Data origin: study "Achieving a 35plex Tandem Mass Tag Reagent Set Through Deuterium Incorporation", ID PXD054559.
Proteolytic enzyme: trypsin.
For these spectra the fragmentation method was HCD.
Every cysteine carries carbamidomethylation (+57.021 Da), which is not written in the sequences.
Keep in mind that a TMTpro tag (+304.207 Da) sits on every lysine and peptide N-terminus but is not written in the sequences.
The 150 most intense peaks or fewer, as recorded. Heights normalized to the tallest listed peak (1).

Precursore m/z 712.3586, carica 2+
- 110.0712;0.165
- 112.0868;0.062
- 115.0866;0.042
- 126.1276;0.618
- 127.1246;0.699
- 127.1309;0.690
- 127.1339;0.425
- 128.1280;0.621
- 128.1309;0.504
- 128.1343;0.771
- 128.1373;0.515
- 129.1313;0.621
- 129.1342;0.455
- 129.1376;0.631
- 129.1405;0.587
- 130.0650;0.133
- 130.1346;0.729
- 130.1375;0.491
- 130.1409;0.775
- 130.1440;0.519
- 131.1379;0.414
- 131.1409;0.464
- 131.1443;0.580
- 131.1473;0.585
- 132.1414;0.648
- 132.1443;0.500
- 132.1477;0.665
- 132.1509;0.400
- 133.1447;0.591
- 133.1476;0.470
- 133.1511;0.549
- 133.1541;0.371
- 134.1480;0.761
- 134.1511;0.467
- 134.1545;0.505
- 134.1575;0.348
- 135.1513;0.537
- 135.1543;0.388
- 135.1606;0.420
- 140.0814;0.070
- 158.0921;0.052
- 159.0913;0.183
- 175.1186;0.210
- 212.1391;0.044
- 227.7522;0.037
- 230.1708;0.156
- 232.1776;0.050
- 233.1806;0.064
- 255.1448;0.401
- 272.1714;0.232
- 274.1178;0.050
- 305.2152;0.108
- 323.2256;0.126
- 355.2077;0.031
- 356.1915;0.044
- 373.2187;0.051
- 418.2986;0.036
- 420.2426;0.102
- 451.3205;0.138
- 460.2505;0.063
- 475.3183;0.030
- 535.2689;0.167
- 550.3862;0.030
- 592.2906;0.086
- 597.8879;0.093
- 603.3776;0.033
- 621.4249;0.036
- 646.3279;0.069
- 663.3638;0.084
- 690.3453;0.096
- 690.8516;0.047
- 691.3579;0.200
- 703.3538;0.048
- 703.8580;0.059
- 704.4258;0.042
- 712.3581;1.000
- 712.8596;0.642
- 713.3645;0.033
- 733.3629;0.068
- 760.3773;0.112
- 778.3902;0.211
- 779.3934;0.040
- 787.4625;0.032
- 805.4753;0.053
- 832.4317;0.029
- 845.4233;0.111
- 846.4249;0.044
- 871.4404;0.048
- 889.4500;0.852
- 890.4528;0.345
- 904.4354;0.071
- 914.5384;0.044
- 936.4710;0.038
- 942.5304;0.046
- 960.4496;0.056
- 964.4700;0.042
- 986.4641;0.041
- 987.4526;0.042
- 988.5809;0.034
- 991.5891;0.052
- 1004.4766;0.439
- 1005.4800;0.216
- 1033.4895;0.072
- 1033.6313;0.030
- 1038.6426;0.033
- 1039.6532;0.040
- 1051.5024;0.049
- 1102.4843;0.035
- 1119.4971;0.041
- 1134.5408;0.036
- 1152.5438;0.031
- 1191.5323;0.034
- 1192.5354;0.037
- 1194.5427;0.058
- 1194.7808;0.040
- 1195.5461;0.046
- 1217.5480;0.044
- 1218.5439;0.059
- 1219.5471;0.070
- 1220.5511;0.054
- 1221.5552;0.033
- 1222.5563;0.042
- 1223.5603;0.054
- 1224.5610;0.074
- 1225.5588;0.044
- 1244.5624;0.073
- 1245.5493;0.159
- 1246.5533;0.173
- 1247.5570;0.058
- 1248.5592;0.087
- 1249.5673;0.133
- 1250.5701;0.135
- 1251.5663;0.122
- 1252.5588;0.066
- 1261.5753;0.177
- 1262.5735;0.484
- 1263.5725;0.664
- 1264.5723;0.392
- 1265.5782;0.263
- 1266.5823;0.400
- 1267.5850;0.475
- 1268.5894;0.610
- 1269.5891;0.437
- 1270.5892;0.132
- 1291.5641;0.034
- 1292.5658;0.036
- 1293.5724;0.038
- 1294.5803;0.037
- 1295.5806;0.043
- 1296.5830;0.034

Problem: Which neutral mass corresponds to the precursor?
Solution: It comes to 1422.703 Da, via (m/z − 1.00728) × 2.

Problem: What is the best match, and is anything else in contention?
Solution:
1. DDGVSWSTPR (99%)

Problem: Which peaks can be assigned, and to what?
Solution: immonium R-17 at 112.0868 | reporter ion at 126.1276 | reporter ion at 127.1246 | reporter ion at 127.1309 | reporter ion at 127.1339 | reporter ion at 128.1280 | reporter ion at 128.1309 | reporter ion at 128.1343 | reporter ion at 128.1373 | reporter ion at 129.1313 | reporter ion at 129.1342 | reporter ion at 129.1376 | reporter ion at 129.1405 | reporter ion at 130.1346 | reporter ion at 130.1375 | reporter ion at 130.1409 | reporter ion at 130.1440 | reporter ion at 131.1379 | reporter ion at 131.1409 | reporter ion at 131.1443 | reporter ion at 131.1473 | reporter ion at 132.1414 | reporter ion at 132.1443 | reporter ion at 132.1477 | reporter ion at 132.1509 | reporter ion at 133.1447 | reporter ion at 133.1476 | reporter ion at 133.1511 | reporter ion at 133.1541 | reporter ion at 134.1480 | reporter ion at 134.1511 | reporter ion at 134.1545 | reporter ion at 134.1575 | reporter ion at 135.1513 | reporter ion at 135.1543 | reporter ion at 135.1606 | y1-17 at 158.0921 | immonium W at 159.0913 | y1 at 175.1186 | y2-17 at 255.1448 | y2 at 272.1714 | whole tag at 305.2152 | y3-18 at 355.2077 | y3-17 at 356.1915 | y3 at 373.2187 | b1 at 420.2426 | y4 at 460.2505 | b2 at 535.2689 | b3 at 592.2906 | y5 at 646.3279 | a4 at 663.3638 | b4 at 691.3579 | parent-18^2+ at 703.3538 | parent-18^2+ isotope at 703.8580 | parent^2+ at 712.3581 | parent^2+ isotope at 712.8596 | parent^2+ 2nd isotope at 713.3645 | y6 at 733.3629 | b5-18 at 760.3773 | b5 at 778.3902 | b5 isotope at 779.3934 | y7 at 832.4317 | y8-18 at 871.4404 | y8 at 889.4500 | y8 isotope at 890.4528 | a6 at 936.4710 | b6 at 964.4700 | y9-18 at 986.4641 | y9-17 at 987.4526 | y9 at 1004.4766 | y9 isotope at 1005.4800 | b7-18 at 1033.4895 | b7 at 1051.5024 | b8-18 at 1134.5408 | b8 at 1152.5438

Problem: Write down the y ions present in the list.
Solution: y1, y2, y3, y4, y5, y6, y7, y8 and y9.

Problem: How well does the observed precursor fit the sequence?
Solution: We calculate m/z 712.3605, so the error is -2.6 ppm.

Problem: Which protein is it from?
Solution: Sialidase-1 (NEU1, Q99519), residues 176 to 185.